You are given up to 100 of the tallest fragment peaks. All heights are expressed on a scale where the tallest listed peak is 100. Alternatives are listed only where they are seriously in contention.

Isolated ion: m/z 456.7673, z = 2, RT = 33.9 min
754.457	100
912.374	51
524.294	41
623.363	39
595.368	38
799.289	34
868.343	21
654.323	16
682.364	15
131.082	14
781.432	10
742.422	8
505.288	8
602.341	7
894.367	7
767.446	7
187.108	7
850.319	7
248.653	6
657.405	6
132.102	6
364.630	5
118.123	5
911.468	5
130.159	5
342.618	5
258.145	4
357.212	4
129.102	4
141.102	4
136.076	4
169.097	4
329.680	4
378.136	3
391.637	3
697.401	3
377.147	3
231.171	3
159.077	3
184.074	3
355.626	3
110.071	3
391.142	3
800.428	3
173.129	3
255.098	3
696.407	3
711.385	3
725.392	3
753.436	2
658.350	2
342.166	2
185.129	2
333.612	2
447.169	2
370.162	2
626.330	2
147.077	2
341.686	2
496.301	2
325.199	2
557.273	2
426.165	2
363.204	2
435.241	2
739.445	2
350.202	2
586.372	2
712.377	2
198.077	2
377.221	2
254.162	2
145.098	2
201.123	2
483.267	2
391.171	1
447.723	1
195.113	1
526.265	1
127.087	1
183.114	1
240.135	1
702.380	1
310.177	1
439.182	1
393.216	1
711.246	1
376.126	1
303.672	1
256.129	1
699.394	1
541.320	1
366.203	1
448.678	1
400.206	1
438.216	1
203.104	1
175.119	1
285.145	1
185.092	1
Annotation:
| m/z | ion |
|---|---|
| 131.082 | a2 |
| 132.102 | y1 |
| 159.077 | b2 |
| 231.171 | y2 |
| 240.135 | internal APA |
| 256.129 | b3 |
| 325.199 | internal PAR |
| 341.686 | b7 2+ |
| 483.267 | b5 |
| 524.294 | internal PARQA |
| 586.372 | y5 |
| 623.363 | internal PARQAV |
| 657.405 | y6 |
| 682.364 | b7 |
| 753.436 | a8 |
| 754.457 | y7 |
| 781.432 | b8 |
Proposed peptides:
1. SAPARQAVL - very high, 98%
Chemical formula: C39H69N13O12; Theoretical neutral mass: 911.5189 Da; Mass error: +1.3 ppm; Intensity explained: 39%; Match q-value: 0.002; Protein: DNA mismatch repair protein Msh3 (MSH3, P20585); Location: 16-24

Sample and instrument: Derived from Homo sapiens. Recorded for this sample: material: primary tumor tissue (colon); clinical group: colorectal adenocarcinoma; extract: HLA class I peptides (W6/32 immunoprecipitation). Digestion enzyme: none used. The peptides were measured on Orbitrap Ascend.